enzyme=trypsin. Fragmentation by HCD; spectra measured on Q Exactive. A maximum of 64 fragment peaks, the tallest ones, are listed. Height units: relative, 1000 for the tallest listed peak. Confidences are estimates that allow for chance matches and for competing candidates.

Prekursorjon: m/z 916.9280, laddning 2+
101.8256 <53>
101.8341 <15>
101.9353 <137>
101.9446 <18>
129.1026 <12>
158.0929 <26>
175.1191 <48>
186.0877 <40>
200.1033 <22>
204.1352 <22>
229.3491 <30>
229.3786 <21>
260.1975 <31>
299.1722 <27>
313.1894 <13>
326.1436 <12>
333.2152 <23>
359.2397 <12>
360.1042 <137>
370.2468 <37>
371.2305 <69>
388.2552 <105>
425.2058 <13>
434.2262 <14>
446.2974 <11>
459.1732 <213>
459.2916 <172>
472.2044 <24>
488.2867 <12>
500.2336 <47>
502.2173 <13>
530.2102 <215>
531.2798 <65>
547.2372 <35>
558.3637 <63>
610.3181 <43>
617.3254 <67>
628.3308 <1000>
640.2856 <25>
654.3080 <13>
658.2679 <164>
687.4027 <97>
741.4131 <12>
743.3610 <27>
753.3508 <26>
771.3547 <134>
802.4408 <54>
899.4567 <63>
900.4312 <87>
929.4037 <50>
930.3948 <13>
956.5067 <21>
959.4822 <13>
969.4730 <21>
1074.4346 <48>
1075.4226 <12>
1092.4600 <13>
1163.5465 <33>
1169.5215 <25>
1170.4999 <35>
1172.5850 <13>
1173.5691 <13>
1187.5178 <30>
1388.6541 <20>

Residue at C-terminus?
Lysine, K.

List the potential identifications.
NATGTSESENTIPPTEGK
Certainty: 99%

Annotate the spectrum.
* 204.1352 = y2
* 434.2262 = y4
* 531.2798 = y5
* 628.3308 = y6
* 741.4131 = y7
* 956.5067 = y9
* 1172.5850 = y11
* 1388.6541 = y13
* 186.0877 = b2
* 129.1026 = y1-18
* 610.3181 = y6-18
* 326.1436 = b4-18
* 1074.4346 = b11-18
* 1075.4226 = b11-17
* 1187.5178 = b12-18
* 158.0929 = a2
* 425.2058 = internal PPTE

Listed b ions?
b2.

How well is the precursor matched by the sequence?
Theory gives m/z 916.9291; the error is then -1.2 ppm.